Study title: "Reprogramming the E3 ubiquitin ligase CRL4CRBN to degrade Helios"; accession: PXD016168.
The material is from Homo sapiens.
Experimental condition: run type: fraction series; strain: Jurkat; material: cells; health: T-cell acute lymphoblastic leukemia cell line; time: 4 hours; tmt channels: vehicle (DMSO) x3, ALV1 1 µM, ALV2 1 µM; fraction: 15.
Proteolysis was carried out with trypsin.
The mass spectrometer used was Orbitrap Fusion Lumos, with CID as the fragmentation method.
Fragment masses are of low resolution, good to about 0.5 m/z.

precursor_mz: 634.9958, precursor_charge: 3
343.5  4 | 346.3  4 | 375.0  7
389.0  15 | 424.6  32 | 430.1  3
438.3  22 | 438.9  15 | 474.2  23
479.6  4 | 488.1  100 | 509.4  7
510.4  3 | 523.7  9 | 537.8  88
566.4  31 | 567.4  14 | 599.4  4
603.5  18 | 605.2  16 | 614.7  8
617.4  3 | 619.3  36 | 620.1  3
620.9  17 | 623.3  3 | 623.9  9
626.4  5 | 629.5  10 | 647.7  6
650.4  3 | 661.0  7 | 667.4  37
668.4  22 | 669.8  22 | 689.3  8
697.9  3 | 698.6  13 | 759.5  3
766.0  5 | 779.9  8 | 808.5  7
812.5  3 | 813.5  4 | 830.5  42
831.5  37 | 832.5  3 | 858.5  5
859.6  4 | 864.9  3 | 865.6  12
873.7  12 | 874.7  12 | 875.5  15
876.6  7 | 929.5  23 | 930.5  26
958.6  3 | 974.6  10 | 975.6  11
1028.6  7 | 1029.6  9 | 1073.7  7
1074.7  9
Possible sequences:
1) [TMT6plex]-RETC[Carbamidomethyl]VVVYTGYGNR, probability 0.99
Molecular formula: C79[13C]4H132N23[15N]O25S
Calculated mass: 1901.9621 Da
Cleavages seen: 8 of 13
Source protein: Survival motor neuron protein (SMN1, Q16637)
Position in protein: 120-133
Organism: Homo sapiens
Neutral mass: 1901.966 Da
Order not fixed by the main ion series: R1-C4, G12-R14
Identified fragments:
343.5  4 [?] | 346.3  4 [y3] | 375.0  7 [?]
389.0  15 [b4++] | 424.6  32 [?] | 430.1  3 [?]
438.3  22 [b5++] | 438.9  15 [?] | 474.2  23 [?]
479.6  4 [?] | 488.1  100 [b6++] | 509.4  7 [y4]
510.4  3 [y4 isotope] | 523.7  9 [?] | 537.8  88 [b7++]
566.4  31 [y5] | 567.4  14 [y5 isotope] | 599.4  4 [b3-NH3]
603.5  18 [?] | 605.2  16 [?] | 614.7  8 [?]
617.4  3 [?] | 619.3  36 [b8++] | 620.1  3 [?]
620.9  17 [?] | 623.3  3 [?] | 623.9  9 [?]
626.4  5 [?] | 629.5  10 [?] | 647.7  6 [?]
650.4  3 [y6-NH3] | 661.0  7 [?] | 667.4  37 [y6]
668.4  22 [?] | 669.8  22 [b9++] | 689.3  8 [?]
697.9  3 [b10++] | 698.6  13 [?] | 759.5  3 [?]
766.0  5 [?] | 779.9  8 [?] | 808.5  7 [?]
812.5  3 [?] | 813.5  4 [y7-NH3] | 830.5  42 [y7]
831.5  37 [?] | 832.5  3 [?] | 858.5  5 [b5-NH3]
859.6  4 [b5-NH3 isotope] | 864.9  3 [?] | 865.6  12 [?]
873.7  12 [?] | 874.7  12 [?] | 875.5  15 [b5]
876.6  7 [b5 isotope] | 929.5  23 [y8] | 930.5  26 [?]
958.6  3 [?] | 974.6  10 [b6] | 975.6  11 [?]
1028.6  7 [y9] | 1029.6  9 [?] | 1073.7  7 [b7]
1074.7  9 [?]